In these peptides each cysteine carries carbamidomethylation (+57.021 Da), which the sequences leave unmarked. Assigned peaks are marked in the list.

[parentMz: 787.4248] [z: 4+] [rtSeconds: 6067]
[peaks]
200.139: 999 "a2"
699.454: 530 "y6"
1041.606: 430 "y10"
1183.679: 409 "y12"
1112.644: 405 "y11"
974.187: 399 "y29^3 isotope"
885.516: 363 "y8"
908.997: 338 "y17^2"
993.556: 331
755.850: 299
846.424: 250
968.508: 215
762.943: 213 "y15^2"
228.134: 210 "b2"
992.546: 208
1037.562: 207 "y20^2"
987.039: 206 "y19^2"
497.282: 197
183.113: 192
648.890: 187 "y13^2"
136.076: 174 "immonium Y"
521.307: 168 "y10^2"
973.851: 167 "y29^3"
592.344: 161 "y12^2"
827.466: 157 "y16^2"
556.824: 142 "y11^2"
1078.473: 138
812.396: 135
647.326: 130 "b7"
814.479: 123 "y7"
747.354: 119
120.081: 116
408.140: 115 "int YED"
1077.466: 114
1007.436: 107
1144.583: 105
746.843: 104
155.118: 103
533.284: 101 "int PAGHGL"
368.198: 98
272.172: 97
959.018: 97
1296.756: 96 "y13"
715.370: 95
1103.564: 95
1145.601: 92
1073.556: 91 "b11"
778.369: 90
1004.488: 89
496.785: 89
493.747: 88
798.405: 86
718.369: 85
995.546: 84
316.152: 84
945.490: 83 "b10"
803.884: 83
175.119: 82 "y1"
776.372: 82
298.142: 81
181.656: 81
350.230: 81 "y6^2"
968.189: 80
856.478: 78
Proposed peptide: NLPAGHGLNAQTGVYEDLLAAGVADPVKVTR
P(correct): 90%
Other contenders: none close
PTMs: none; Molecular formula: C138H224N40O44; Precursor error: +5.7 ppm; Matched intensity: 60%; Bond coverage: 16 of 30; Protein: Chaperonin GroEL 2 (groEL2, P9WPE7); Measured neutral mass: 3145.670 Da

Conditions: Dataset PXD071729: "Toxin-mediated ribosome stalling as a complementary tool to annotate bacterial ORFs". Organism(s): Mycobacterium tuberculosis H37Rv. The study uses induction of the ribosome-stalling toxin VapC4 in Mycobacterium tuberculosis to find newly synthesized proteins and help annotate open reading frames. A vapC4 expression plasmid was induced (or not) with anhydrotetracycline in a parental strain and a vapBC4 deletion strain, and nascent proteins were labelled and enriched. Proteins were cut into peptides with trypsin. These spectra were measured on Orbitrap Eclipse.